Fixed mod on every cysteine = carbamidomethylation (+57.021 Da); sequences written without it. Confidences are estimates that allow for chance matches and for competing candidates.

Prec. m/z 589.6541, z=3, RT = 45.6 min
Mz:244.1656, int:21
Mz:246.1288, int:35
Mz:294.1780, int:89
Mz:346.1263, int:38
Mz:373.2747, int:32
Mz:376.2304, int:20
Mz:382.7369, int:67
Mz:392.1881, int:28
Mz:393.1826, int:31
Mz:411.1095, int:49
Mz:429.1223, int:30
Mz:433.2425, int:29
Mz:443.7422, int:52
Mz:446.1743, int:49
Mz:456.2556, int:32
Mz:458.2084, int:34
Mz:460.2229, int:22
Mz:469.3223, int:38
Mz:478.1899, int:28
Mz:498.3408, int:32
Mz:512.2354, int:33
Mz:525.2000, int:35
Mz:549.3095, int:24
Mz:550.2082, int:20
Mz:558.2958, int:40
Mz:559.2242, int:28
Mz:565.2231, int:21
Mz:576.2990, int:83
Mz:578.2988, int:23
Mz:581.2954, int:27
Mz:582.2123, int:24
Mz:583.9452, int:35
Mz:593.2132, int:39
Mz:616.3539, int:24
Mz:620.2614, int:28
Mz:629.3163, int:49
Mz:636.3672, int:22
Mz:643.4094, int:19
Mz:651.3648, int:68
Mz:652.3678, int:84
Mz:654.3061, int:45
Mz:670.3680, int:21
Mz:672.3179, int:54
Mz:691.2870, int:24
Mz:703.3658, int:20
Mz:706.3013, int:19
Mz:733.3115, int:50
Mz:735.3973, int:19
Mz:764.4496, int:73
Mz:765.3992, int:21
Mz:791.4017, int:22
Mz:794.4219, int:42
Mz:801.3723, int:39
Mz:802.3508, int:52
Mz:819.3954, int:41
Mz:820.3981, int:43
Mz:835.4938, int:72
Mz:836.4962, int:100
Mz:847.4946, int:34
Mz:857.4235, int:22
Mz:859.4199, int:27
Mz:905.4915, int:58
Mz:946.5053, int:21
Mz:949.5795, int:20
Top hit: ILNDTDFLAIDYLLK
Assignment confidence: probable, 90%
Competing matches: none
Modifications: none
Formula: C83H131N17O25
Precursor error: -5.5 ppm
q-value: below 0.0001
Order not fixed by the main ion series: I1-D6, D11-Y12, L13-K15
Peak annotations:
373.2747: y(3)+
651.3648: y(5)+
764.4496: y(6)+
382.7369: y(6)++
835.4938: y(7)+
672.3179: b(6)+
819.3954: b(7)+
654.3061: b(6)-H2O+
801.3723: b(7)-H2O+
802.3508: b(7)-NH3+
820.3981: b(7)+ 13C

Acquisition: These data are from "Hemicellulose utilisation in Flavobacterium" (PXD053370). The sample derives from Flavobacterium sp. F52. Conditions of this sample: strain: DSM2064 (UW101); material: whole cells; medium: minimal A medium with xyloglucan. Protease used: trypsin. Instrument = Orbitrap Fusion.